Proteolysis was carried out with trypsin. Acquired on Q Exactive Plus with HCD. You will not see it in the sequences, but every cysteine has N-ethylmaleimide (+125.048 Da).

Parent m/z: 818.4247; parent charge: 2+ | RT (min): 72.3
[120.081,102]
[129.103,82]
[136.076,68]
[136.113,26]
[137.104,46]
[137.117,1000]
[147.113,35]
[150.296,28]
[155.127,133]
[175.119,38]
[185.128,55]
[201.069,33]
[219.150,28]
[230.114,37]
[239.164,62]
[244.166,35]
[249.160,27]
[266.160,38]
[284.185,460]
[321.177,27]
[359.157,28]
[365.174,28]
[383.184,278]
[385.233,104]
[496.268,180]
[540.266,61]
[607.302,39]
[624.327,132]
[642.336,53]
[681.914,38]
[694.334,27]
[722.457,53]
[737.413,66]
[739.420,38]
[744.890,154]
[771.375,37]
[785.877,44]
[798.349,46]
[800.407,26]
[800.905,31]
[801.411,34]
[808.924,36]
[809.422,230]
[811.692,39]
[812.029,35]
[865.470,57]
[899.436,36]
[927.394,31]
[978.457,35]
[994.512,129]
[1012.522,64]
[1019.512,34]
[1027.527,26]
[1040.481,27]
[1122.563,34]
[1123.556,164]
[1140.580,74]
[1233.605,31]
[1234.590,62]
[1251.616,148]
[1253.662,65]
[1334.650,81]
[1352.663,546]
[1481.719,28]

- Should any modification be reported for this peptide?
  Yes - a heavy SILAC label on K2 and a heavy SILAC label on K12.

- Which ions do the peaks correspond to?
  120.08 (imm. F), 137.12 (y1-18), 155.13 (y1), 230.11 (internal-TQ), 284.19 (b2), 359.16 (internal-TQE), 365.17 (y2-18), 383.18 (y2), 385.23 (b3), 496.27 (y3), 607.30 (y4-17), 624.33 (y4), 642.34 (b5), 737.41 (y5), 744.89 (y11^2), 771.38 (b6), 809.42 (precursor-18^2), 865.47 (y6), 899.44 (b7), 994.51 (y7), 1012.52 (b8), 1122.56 (b9-18), 1123.56 (y8), 1140.58 (b9), 1233.61 (y9-18), 1234.59 (y9-17), 1251.62 (y9), 1253.66 (b10), 1334.65 (y10-18), 1352.66 (y10), 1481.72 (b11)

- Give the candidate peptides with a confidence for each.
  FK[+8.0142]TQEEQLQLCK[+8.0142] - 99%

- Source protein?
  Malic enzyme (Men-b, E1JIZ4), residues 86 to 97.

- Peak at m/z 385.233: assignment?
  Peak at m/z 385.233, assigned b3: the first 3 residues (FKT), charge 1+.